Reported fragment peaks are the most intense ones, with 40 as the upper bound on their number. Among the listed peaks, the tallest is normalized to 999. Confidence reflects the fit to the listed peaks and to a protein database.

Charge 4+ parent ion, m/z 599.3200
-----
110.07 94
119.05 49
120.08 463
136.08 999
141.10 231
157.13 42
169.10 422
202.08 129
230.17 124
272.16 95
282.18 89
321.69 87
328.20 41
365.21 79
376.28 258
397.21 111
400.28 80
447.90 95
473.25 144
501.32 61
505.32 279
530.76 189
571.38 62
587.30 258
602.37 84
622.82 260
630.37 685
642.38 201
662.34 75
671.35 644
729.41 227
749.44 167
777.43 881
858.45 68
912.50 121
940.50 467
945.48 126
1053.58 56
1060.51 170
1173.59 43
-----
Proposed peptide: (+229.16)-GITEFYLPAIDSESHEK(+229.16) (0.99)
Formula: C103[13C]8H170N22[15N]2O34; Share of listed intensity explained: 95%; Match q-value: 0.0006; Precursor neutral mass: 2393.251 Da; Residues the ladder does not order: G1-I2
Ion assignments:
-----
110.07 94 imm. H
119.05 49 unassigned
120.08 463 imm. F
136.08 999 imm. Y
141.10 231 internal-PA-28
157.13 42 unassigned
169.10 422 internal-PA
202.08 129 unassigned
230.17 124 cleaved tag
272.16 95 unassigned
282.18 89 internal-LPA
321.69 87 y3(2+)
328.20 41 unassigned
365.21 79 y4(2+)
376.28 258 y1
397.21 111 internal-PAID
400.28 80 b2
447.90 95 y10(3+)
473.25 144 y6(2+)
501.32 61 b3
505.32 279 y2
530.76 189 y7(2+)
571.38 62 unassigned
587.30 258 y8(2+)
602.37 84 a4
622.82 260 y9(2+)
630.37 685 b4
642.38 201 y3
662.34 75 y10-18(2+)
671.35 644 y10(2+)
729.41 227 y4
749.44 167 a5
777.43 881 b5
858.45 68 y5
912.50 121 a6
940.50 467 b6
945.48 126 y6
1053.58 56 b7
1060.51 170 y7
1173.59 43 y8
-----

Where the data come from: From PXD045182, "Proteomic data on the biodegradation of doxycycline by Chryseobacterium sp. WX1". The sample derives from Chryseobacterium sp. P567. Sample details: strain: WX1; material: cells; time: 24 h; medium: doxycycline degradation medium. Enzyme used for proteolysis: trypsin. MS/MS on Orbitrap Exploris 480, fragmentation by HCD.